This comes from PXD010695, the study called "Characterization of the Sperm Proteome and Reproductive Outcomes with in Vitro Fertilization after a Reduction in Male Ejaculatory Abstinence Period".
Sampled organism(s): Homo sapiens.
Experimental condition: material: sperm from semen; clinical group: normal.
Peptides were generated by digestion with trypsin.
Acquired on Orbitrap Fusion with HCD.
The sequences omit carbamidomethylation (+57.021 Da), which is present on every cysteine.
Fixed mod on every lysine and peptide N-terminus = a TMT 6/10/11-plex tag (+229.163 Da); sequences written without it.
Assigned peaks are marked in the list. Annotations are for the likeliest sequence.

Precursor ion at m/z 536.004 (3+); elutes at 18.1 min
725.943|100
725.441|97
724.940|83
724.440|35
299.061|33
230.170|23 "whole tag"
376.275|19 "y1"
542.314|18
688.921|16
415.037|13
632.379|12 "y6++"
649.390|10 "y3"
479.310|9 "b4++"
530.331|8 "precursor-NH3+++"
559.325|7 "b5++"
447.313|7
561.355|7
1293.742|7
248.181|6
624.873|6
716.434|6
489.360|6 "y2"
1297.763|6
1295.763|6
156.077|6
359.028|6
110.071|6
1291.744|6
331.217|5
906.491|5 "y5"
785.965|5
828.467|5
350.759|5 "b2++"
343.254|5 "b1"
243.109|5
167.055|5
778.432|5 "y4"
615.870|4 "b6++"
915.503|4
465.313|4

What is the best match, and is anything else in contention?
LKQECLK [probable, 95%]

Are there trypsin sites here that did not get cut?
The count is 1, after K2.

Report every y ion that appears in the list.
y1, y2, y3, y4, y5 and y6.

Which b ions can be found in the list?
b1, b2, b4, b5 and b6.